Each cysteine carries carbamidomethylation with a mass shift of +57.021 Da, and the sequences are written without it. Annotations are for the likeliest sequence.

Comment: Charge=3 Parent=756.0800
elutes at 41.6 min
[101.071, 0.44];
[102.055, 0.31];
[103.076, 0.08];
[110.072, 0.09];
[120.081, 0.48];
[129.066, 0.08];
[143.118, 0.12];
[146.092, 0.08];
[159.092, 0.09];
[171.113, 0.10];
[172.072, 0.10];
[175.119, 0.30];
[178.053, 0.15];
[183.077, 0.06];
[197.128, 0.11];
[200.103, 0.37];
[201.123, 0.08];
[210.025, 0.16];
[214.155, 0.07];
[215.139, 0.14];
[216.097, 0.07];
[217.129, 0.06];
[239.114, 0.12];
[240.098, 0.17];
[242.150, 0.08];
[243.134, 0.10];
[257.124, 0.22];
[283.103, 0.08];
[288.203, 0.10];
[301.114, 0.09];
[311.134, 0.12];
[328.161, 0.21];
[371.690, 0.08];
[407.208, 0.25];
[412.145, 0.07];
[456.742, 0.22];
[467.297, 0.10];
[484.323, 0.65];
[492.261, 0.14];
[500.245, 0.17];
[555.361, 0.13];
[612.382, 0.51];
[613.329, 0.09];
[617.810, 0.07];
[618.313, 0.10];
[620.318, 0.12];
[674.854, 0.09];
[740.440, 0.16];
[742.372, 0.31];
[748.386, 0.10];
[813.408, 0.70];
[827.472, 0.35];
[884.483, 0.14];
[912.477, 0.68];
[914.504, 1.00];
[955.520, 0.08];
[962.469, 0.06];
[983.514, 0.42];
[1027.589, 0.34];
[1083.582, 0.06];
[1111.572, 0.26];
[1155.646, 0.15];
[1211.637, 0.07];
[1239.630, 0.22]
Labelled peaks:
175.12 y(1)
288.20 y(2)
484.32 y(4)
555.36 y(5)
612.38 y(6)
740.44 y(7)
827.47 y(8)
914.50 y(9)
1027.59 y(10)
1155.65 y(11)
500.25 b(4)
613.33 b(5)
742.37 b(6)
371.69 b(6)^2
813.41 b(7)
407.21 b(7)^2
912.48 b(8)
456.74 b(8)^2
983.51 b(9)
492.26 b(9)^2
1111.57 b(10)
1239.63 b(11)
620.32 b(11)^2
467.30 y(4)-NH3
120.08 b(2)-NH3^2
884.48 a(8)
955.52 a(9)
1083.58 a(10)
1211.64 a(11)
129.07 int GA
143.12 int AV-CO
171.11 int AV
197.13 int PV
200.10 int AQ
201.12 int IS
214.16 int QI-CO
215.14 int IE-CO
216.10 int SQ
242.15 int QI
243.13 int IE
257.12 int QQ
328.16 int AQQ
101.07 immonium Q
102.06 immonium E
Candidate: RVEDIEAVAQQISSQGAPVLR
Probability: 90%
Could also be: none in contention
Monoisotopic mass: 2265.2077 Da | Explained intensity: 85% | Backbone bonds with an ion: 16 of 20 | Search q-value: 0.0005

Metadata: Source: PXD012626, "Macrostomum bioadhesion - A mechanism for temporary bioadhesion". Sample species: Macrostomum lignano. Sample details: strain: DV1; material: adhesive footprints. Proteins were subjected to digestion with trypsin. Data were collected with HCD fragmentation on Q Exactive.